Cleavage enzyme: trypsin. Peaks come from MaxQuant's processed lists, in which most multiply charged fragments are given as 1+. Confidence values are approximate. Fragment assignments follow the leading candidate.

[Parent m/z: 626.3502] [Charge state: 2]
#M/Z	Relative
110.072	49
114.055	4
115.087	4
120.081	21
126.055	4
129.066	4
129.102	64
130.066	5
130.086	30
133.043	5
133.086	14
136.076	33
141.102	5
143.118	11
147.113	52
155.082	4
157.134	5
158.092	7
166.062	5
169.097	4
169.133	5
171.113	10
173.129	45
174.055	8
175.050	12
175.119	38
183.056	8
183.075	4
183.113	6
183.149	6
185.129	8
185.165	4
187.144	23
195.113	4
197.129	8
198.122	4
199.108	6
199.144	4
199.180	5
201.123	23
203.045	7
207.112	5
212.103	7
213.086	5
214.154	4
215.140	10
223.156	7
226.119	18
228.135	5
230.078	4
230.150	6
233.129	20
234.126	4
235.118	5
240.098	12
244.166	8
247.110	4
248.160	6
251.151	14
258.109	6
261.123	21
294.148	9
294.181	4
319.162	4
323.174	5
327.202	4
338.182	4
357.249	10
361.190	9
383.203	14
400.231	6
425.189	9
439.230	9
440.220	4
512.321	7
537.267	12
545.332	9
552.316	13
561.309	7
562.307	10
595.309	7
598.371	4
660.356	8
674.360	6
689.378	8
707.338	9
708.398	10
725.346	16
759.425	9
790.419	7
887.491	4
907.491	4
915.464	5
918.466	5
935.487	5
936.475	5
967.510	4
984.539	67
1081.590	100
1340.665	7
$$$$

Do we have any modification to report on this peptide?
Modifications to report: none.

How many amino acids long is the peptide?
12 residues in total.

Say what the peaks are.
y(1) at 147.11, y(3) at 357.25, y(5) at 545.33, y(6) at 660.36, y(7) at 759.43, y(8) at 887.49, y(9) at 984.54, y(10) at 1081.59, b(2) at 171.11, y(1)-H2O at 129.10, y(1)-NH3 at 130.09, y(9)-NH3 at 967.51, b(8)-H2O at 790.42, a(2) at 143.12, internal-PPQ at 323.17, internal-PPQVD at 537.27

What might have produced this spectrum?
VAPPQVDTSPIK
Chance of being right: 99%

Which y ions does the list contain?
y1, y3, y5, y6, y7, y8, y9 and y10.

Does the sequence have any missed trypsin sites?
None were missed.

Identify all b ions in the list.
b2.

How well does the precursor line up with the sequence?
Theoretical m/z 626.3508; mass error -1.0 ppm.